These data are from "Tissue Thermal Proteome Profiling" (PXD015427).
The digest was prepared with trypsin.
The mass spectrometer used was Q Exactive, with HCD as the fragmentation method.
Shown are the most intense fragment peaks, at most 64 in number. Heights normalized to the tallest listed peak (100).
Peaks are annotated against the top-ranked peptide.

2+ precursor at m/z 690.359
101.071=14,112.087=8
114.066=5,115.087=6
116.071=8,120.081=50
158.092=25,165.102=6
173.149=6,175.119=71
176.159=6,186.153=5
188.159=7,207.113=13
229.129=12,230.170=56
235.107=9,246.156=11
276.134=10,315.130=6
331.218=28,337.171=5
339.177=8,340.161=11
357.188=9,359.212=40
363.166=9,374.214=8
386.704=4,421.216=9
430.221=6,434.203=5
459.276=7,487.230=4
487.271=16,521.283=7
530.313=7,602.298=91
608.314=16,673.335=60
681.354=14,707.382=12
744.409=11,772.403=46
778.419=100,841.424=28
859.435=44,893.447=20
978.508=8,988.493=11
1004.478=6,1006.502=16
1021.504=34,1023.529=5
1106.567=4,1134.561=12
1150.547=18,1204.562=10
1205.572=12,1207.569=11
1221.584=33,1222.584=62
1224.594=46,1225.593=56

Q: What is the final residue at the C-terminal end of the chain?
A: R (arginine).

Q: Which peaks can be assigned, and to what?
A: 101.071 imm Q, 112.087 imm R-NH3, 120.081 imm F, 158.092 y1-NH3, 175.119 y1, 207.113 int SF-CO, 229.129 y2-NH3, 230.170 intact tag, 235.107 int SF, 246.156 y2, 276.134 int FQ, 315.130 int QDA, 331.218 a1, 357.188 y3-NH3, 359.212 b1, 363.166 int SFQ, 374.214 y3, 434.203 int SFQA, 459.276 a2, 487.271 b2, 521.283 y4, 602.298 b3, 608.314 y5, 673.335 b4, 681.354 precursor-H2O++, 707.382 y6, 744.409 a5, 772.403 b5, 778.419 y7, 841.424 b6-H2O, 859.435 b6, 893.447 y8, 978.508 a7, 988.493 b7-H2O, 1004.478 y9-NH3, 1006.502 b7, 1021.504 y9, 1106.567 a8, 1134.561 b8

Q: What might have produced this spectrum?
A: (+229.16)-EQDAVSFQAR
Estimated probability: 99%

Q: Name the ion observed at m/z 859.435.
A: Peak m/z 859.435 -> b6: the first 6 residues (EQDAVS), charge 1+.